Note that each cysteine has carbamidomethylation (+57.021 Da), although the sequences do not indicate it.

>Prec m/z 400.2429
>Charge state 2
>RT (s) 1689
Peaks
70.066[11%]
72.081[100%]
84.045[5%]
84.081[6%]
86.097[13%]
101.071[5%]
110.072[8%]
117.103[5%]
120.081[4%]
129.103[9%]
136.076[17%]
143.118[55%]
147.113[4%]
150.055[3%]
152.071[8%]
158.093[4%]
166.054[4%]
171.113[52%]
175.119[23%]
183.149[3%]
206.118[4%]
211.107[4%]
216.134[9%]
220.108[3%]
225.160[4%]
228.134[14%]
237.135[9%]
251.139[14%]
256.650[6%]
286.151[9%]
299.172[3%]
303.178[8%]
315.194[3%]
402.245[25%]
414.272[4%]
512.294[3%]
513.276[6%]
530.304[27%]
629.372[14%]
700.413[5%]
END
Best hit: VAVQVQR
Certainty: 0.99
Modified residues: none
Molecular formula: C34H62N12O10
Intensity explained: 69%
Cleavages seen: 6 of 6
Source protein: Filensin (Bfsp1, A2AMT1)
Location: 44-50
Neutral mass: 798.471 Da
Stretches of unproven order: none
Matched peaks: 175.119 (y1+ +R), 303.178 (y2+ +Q), 402.245 (y3+ +V), 530.304 (y4+ +Q), 629.372 (y5+ +V), 700.413 (y6+ +A), 171.113 (b2+ +VA), 158.093 (y1-NH3+), 286.151 (y2-NH3+), 512.294 (y4-H2O+), 513.276 (y4-NH3+), 143.118 (a2+), 228.134 (VQ internal), 299.172 (AVQ internal), 72.081 (immonium V), 84.045 (immonium Q-NH3), 101.071 (immonium Q)

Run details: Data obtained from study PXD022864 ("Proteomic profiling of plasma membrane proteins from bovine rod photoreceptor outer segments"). The study covers Bos taurus and Mus musculus. Sample details: material: retina serial section; section number: 2. The protease used was trypsin. For these measurements the instrument was Q Exactive HF and fragmentation was done by HCD.